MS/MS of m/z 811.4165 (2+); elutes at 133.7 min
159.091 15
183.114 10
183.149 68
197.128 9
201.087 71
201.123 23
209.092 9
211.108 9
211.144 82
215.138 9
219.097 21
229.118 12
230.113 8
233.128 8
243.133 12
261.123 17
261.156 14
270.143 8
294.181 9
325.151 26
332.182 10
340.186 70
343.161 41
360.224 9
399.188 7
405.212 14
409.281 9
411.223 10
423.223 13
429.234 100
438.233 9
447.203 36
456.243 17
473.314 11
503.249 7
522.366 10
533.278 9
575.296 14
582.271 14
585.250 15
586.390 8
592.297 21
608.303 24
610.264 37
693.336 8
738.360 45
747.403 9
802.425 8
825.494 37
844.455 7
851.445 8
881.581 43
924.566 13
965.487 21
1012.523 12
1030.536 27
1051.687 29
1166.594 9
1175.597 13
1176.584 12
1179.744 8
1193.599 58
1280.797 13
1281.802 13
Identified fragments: y4 = 429.234, int PL = 211.144, y2-18 = 201.087, int PL-28 = 183.149, b9 = 1193.599, b3 = 343.161, int PYWY = 610.264, int PYW = 447.203, b8 = 1030.536, b3-18 = 325.151, a2 = 201.123, y2 = 219.097, y5 = 592.297, b4 = 456.243, int PY = 261.123, imm W = 159.091, int KPYW = 575.296, b9-18 = 1175.597, int LE = 243.133, b8-18 = 1012.523, b2 = 229.118, y4-18 = 411.223, y3 = 332.182, b2-18 = 211.108, int LE-28 = 215.138, y9 = 1166.594, b4-18 = 438.233, int PY-28 = 233.128, int YPLE = 503.249, b7 = 844.455
Putative peptide: EVNLKPYWYPLEA
How sure: 99%
Precursor mass error: -0.2 ppm
Matched intensity: 59%
Bond coverage: 8 of 12
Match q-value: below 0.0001
Protein match: Uncharacterized protein aq_1369 (aq_1369, O67381)
Taxon: Aquifex aeolicus
Precursor neutral mass: 1620.818 Da
Order not fixed by the main ion series: E1-V2, K5-Y7, E12-A13
Another precursor seems to contribute: EPITQGLPVVLLVNK (2+), giving y2 = 261.156, b3 = 340.186, y3 = 360.224, y5 = 586.390, y8 = 881.581, y10 = 1051.687, y11 = 1179.744, y12 = 1280.797

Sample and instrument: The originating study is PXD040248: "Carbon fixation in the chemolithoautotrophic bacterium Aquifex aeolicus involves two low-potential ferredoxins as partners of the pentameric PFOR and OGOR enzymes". The biological source of the sample is Aquifex aeolicus. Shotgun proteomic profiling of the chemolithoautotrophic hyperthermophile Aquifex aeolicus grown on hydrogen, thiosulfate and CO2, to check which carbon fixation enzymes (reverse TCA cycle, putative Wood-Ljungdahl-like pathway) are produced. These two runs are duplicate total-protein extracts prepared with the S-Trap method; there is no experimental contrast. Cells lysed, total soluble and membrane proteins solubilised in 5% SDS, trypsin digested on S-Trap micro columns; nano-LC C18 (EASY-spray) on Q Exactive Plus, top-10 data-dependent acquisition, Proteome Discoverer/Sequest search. Experimental condition: strain: VF5; material: cells; medium: SME mineral medium with thiosulfate under H2/CO2; time: late exponential phase; extract: total protein extract (5% SDS), S-Trap digestion. Proteins were digested with trypsin. Fragment ions were generated by HCD.